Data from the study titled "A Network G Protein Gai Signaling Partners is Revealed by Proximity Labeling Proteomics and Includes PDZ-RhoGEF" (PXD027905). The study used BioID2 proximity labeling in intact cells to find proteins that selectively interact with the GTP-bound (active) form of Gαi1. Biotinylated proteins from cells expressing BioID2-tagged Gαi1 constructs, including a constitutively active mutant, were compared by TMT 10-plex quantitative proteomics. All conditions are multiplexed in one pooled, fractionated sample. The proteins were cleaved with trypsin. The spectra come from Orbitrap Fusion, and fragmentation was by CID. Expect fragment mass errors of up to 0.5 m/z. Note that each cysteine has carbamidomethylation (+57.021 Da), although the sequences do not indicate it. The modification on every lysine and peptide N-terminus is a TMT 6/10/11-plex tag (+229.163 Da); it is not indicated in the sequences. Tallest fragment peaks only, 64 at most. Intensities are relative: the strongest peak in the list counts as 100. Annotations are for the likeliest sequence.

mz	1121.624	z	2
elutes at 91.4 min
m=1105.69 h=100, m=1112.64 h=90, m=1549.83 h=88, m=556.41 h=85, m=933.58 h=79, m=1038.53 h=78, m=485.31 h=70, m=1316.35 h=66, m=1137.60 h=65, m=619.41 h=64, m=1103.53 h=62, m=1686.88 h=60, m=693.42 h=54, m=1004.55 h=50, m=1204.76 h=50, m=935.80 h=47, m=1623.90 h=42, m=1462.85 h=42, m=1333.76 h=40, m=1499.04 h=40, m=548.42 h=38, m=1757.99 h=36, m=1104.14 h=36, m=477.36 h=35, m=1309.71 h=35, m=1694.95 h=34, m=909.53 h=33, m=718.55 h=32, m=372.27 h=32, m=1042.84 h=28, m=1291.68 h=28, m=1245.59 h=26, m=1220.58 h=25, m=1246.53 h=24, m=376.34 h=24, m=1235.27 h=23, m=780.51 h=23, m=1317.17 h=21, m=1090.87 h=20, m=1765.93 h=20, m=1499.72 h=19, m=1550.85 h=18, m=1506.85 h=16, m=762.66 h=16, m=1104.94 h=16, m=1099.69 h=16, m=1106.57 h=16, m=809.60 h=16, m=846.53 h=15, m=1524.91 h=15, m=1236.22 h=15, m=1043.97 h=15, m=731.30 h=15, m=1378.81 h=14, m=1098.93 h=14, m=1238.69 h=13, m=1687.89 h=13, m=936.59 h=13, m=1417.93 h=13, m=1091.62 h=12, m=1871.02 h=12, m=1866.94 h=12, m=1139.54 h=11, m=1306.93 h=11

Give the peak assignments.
{"y_9": 1105.69, "parent-H2O(2+)": 1112.64, "y_13": 1549.83, "b_4": 556.41, "y_7": 933.58, "b_8": 1038.53, "b_3": 485.31, "b_9": 1137.60, "y_4": 619.41, "y_14": 1686.88, "b_5": 693.42, "y_8": 1004.55, "y_10": 1204.76, "b_14": 1623.90, "y_12": 1462.85, "y_11": 1333.76, "y_3": 548.42, "y_15": 1757.99, "y_2": 477.36, "b_11": 1309.71, "b_15": 1694.95, "b_7": 909.53, "y_5": 718.55, "b_2": 372.27, "b_11-H2O": 1291.68, "b_10-H2O": 1220.58, "y_1": 376.34, "b_6": 780.51, "b_16": 1765.93, "y_13 M+1": 1550.85, "b_13-H2O": 1506.85, "y_9 M+1": 1106.57, "y_6": 846.53, "b_13": 1524.91, "b_12-H2O": 1378.81, "b_10": 1238.69, "y_14 M+1": 1687.89, "y_16": 1871.02, "b_17": 1866.94}

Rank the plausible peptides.
AALAHSEEVTASQVAATK (99%)

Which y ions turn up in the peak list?
y1, y2, y3, y4, y5, y6, y7, y8, y9, y10, y11, y12, y13, y14, y15 and y16.

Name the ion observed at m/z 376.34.
Assignment for m/z 376.34: y_1, i.e. the last residue (K), charge 1+.

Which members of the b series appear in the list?
b2, b3, b4, b5, b6, b7, b8, b9, b10, b11, b13, b14, b15, b16 and b17.